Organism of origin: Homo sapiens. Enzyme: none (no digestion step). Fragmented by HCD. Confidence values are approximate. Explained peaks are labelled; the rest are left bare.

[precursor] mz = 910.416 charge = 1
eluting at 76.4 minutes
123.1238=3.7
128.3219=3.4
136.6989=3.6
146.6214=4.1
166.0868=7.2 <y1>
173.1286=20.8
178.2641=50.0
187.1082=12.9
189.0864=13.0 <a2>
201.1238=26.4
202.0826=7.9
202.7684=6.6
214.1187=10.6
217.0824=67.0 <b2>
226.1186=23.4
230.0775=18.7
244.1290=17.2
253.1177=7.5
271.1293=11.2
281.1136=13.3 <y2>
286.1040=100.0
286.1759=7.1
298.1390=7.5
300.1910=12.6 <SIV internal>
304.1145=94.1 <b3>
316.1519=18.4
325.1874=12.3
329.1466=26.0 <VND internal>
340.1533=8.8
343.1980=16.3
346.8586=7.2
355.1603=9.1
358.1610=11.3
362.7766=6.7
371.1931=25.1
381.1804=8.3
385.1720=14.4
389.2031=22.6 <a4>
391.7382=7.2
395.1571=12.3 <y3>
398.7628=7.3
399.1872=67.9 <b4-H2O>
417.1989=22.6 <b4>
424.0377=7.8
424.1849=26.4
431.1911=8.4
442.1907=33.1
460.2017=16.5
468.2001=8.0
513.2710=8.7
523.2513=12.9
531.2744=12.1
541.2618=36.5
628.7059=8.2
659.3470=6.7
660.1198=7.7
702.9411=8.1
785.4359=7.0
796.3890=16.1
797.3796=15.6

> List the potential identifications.
SESIVNDF
P(correct): 0.98

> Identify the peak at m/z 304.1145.
m/z 304.1145: b3, the first 3 residues (SES), charge 1+.

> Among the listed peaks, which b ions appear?
b2, b3 and b4.

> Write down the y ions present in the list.
y1, y2 and y3.

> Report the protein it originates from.
Transmembrane emp24 domain-containing protein 10 (TMED10, P49755), residues 158 to 165.